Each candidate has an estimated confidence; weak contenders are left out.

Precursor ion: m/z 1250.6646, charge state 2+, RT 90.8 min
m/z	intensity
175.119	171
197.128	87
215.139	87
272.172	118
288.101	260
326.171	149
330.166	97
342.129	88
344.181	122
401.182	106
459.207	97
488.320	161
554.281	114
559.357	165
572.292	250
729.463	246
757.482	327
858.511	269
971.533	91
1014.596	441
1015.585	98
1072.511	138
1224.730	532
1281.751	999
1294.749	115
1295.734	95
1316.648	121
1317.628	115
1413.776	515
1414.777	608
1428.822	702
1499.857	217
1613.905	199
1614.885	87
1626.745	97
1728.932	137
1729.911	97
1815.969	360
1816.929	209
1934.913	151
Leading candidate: LTELDLSDNAFGPIGVEGLASLLR (confidence 99%)
Mods: none
Molecular formula: C111H182N28O37
Mass error: -3.0 ppm
Intensity explained: 62%
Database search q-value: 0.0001
Protein match: Ran-GTPase activating protein 1 C-terminal domain-containing protein (PSYICH_LOCUS15672, A0A9P0GLP4)
Taxon: Psylliodes chrysocephalus
Residues the ladder does not order: L1-T2, L4-D5, P13-I14, G15-V16, G18-L19, S21-L23
Matched peaks: 175.119 y(1); 488.320 y(4); 559.357 y(5); 729.463 y(7); 858.511 y(8); 1014.596 y(10); 1224.730 y(12); 1281.751 y(13); 1428.822 y(14); 1499.857 y(15); 1613.905 y(16); 1728.932 y(17); 1815.969 y(18); 215.139 b(2); 344.181 b(3); 572.292 b(5); 1072.511 b(10); 197.128 b(2)-18; 326.171 b(3)-18; 554.281 b(5)-18; 459.207 internal-TELD

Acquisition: Sample from Psylliodes chrysocephalus. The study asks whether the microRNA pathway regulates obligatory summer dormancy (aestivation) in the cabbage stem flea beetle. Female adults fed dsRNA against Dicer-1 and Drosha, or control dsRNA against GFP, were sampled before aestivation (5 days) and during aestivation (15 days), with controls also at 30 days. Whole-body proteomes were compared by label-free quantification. The sample: material: whole body, adult females (pool of 4). The peptides come from proteins digested with trypsin. Acquisition: HCD on Q Exactive.